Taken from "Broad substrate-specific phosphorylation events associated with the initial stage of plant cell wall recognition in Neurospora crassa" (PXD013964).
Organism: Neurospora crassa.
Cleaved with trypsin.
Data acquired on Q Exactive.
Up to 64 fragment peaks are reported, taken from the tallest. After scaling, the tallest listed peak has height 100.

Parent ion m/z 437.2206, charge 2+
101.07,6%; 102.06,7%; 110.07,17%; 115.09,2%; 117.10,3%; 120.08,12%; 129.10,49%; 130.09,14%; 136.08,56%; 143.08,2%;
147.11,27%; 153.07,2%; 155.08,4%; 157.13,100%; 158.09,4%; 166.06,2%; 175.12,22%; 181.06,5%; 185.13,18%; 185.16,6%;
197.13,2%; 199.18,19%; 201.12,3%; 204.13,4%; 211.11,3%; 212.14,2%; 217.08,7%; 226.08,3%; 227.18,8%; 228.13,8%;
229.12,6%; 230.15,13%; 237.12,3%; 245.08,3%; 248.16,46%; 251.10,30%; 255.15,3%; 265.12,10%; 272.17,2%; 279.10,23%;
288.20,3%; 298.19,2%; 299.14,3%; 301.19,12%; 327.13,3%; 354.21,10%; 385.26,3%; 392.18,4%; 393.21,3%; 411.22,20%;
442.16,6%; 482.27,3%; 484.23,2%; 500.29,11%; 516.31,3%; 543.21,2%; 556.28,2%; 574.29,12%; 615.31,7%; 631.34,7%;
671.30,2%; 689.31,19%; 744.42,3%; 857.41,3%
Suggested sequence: ALDYYTK 99%
Mods: none
Molecular formula: C41H60N8O13
Calculated mass: 872.4280 Da
Bonds covered: 5 of 6
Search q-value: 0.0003
From protein: MYG1 protein (NCU03859, Q7RW75)
Species: Neurospora crassa
Neutral mass: 872.427 Da
Order not fixed by the main ion series: A1-L2
Fragment annotation: a2 at 157.13, Imm-Y at 136.08, y1-H2O at 129.10, y2 at 248.16, internal DY-CO at 251.10, y1 at 147.11, internal DY at 279.10, y3 at 411.22, y5 at 689.31, b2 at 185.13, y1-NH3 at 130.09, y2-H2O at 230.15, y4 at 574.29, internal YT at 265.12, internal LD at 229.12, internal DYY at 442.16, internal LDY at 392.18, internal YY at 327.13, y3-H2O at 393.21, internal YT-CO at 237.12, internal YY-CO at 299.14, internal LD-CO at 201.12, internal DYYT at 543.21, y4-H2O at 556.28, y5-H2O at 671.30